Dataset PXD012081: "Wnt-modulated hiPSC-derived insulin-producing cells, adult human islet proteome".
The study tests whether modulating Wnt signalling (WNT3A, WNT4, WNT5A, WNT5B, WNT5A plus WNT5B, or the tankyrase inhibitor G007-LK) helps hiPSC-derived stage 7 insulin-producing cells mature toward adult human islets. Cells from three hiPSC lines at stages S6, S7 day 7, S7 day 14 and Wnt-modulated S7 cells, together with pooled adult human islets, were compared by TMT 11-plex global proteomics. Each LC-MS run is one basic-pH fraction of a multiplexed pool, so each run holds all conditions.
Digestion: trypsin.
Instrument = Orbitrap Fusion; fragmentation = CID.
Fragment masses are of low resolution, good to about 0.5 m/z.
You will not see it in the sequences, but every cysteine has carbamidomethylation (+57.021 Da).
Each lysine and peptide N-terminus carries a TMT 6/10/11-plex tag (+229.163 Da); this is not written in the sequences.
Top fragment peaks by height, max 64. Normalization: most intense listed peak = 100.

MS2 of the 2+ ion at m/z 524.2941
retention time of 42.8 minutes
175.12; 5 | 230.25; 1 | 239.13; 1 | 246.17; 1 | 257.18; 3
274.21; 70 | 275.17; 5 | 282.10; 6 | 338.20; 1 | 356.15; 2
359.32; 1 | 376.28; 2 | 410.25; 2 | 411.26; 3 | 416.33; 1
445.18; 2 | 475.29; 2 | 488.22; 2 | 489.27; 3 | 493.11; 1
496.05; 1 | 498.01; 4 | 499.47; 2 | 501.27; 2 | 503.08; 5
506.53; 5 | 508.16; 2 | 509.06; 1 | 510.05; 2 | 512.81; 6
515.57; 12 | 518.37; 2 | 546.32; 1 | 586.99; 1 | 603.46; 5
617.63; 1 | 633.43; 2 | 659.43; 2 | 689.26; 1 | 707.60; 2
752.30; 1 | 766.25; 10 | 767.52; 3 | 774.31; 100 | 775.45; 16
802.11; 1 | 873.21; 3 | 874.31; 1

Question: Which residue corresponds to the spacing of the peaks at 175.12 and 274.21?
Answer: Here the gap is 99.09, a match for valine (V) with its residue mass of 99.07.

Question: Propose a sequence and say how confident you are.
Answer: NMALDVR [90%]

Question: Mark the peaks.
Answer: 175.12 [y1] | 257.18 [y2-NH3] | 274.21 [y2] | 515.57 [p-H2O²⁺] | 774.31 [b5] | 775.45 [b5+i]